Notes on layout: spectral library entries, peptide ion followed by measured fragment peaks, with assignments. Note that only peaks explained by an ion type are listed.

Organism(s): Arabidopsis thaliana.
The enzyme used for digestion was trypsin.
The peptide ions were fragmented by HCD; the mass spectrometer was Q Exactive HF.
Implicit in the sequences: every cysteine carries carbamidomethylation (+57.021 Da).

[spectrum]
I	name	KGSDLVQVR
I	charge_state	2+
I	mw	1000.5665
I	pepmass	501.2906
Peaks
158.092: 22 "y1-17"
168.113: 22 "b2-18"
169.098: 95 "b2-17"
175.119: 299 "y1"
186.124: 37 "b2"
228.134: 27 "int VQ"
256.131: 34 "b3-17"
257.161: 27 "y2-17"
274.187: 32 "y2"
371.156: 28 "b4-17"
385.222: 33 "y3-17"
388.185: 78 "b4"
402.245: 138 "y3"
492.287: 110 "precursor-18(2+)"
492.776: 141 "precursor-17(2+)"
614.399: 433 "y5"
729.429: 147 "y6"
816.461: 269 "y7"
855.470: 75 "y8-18"
873.480: 999 "y8"
Est. probability: 99%